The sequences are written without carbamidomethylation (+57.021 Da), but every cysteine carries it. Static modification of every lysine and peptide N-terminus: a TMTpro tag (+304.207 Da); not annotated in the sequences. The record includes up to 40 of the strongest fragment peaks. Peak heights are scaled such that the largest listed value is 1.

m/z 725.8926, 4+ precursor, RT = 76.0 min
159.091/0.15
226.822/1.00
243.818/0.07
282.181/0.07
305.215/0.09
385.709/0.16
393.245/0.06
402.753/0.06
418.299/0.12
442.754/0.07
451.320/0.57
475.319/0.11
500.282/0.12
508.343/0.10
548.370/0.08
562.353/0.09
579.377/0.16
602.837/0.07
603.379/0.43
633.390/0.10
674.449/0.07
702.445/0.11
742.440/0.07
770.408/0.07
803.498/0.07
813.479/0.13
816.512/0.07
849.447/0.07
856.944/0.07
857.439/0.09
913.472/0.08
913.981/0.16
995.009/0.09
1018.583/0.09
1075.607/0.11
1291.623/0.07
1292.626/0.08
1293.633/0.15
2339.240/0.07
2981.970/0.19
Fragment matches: 451.320 -> y1 | 579.377 -> y2 | 742.440 -> y3 | 813.479 -> y4 | 1075.607 -> y6 | 418.299 -> b1 | 475.319 -> b2 | 603.379 -> b3 | 702.445 -> b4 | 803.498 -> b5 | 1018.583 -> b7 | 856.944 -> b13^2 | 913.472 -> b14^2 | 995.009 -> b15^2 | 562.353 -> y2-17 | 674.449 -> a4 | 159.091 -> imm. W | 305.215 -> whole tag | 857.439 -> b13^2 13C | 913.981 -> b14^2 13C
Top candidate: IGQVTSQWAEGNHLYVAYQK
Confidence: 99%
Precursor error: -2.2 ppm
Share of listed intensity explained: 51%
Bonds covered: 13 of 19
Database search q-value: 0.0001
From protein: Biotin--synthetase (birA, Q6MJL2)
Protein positions: 12-31
Protein's organism: Bdellovibrio bacteriovorus

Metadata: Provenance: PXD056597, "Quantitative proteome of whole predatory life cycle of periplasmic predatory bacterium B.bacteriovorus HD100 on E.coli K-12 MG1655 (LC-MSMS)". Sample source (organism): Bdellovibrio bacteriovorus HD100. Experimental condition: strain: HD100 and K-12 MG1655; material: cell pellet; genotype: wild type; medium: Ca/HEPES buffer. The proteins were cleaved with trypsin. Acquisition was done on Orbitrap Fusion Lumos.